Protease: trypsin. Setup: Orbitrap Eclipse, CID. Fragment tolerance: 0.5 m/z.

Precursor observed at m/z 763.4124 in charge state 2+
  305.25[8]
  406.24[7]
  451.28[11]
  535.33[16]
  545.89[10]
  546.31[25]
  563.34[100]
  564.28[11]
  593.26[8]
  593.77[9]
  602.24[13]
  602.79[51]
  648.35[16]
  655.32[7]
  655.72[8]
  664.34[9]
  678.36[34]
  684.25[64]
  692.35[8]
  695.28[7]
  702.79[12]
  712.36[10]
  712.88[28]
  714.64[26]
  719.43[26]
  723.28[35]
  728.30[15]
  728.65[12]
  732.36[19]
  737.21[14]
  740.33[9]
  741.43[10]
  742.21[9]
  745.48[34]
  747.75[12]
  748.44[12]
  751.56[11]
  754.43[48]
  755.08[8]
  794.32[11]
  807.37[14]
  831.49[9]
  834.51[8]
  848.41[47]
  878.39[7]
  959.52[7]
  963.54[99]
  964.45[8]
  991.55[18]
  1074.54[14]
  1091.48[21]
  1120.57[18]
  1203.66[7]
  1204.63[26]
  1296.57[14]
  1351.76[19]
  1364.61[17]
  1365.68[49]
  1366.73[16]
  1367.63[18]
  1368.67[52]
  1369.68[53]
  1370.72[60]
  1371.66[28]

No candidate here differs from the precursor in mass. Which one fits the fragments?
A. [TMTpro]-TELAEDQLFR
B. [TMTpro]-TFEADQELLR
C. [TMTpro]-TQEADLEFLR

A fits best. Number of matched b and y ions: 15 for A, 3 for B and 5 for C.

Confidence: very high
Ion assignments: {"563.34": "y4", "678.36": "y5", "807.37": "y6", "878.39": "y7", "991.55": "y8", "1120.57": "y9", "406.24": "b1", "535.33": "b2", "648.35": "b3", "719.43": "b4", "848.41": "b5", "963.54": "b6", "1091.48": "b7", "1204.63": "b8", "1351.76": "b9", "305.25": "y2-NH3", "546.31": "y4-NH3", "1074.54": "b7-NH3", "754.43": "precursor-H2O++", "564.28": "y4 13C", "964.45": "b6 13C"}